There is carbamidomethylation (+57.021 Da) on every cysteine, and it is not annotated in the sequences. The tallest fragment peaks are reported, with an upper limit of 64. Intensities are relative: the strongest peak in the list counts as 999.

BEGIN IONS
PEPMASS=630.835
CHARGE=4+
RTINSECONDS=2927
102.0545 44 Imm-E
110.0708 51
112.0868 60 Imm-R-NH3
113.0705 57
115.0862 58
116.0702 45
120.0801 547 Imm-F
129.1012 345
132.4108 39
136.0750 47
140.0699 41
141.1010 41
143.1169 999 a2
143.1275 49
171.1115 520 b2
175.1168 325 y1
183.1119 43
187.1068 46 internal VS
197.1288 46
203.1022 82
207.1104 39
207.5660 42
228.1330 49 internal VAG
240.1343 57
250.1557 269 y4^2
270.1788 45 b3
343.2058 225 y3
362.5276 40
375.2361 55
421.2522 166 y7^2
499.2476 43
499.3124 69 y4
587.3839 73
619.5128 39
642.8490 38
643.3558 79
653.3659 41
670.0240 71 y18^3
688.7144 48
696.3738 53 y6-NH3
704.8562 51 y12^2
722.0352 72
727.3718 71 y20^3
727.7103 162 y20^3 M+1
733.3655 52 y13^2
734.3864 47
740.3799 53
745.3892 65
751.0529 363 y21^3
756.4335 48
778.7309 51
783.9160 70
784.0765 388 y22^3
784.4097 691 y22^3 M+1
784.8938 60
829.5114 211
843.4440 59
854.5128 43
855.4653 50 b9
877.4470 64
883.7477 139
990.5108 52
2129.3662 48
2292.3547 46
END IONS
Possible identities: {"AVVAGDRVSVTGFGSFEKVDRPAR": 0.90}
Modifications: none | Elemental formula: C110H178N34O34 | Calculated monoisotopic mass: 2519.3245 Da | Share of listed intensity explained: 67% | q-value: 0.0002 | Neutral mass: 2519.311 Da

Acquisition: This sample is of Streptomyces coelicolor A3(2) origin. Cleaved with trypsin. The measurements used Q Exactive as the mass spectrometer and HCD for fragmentation.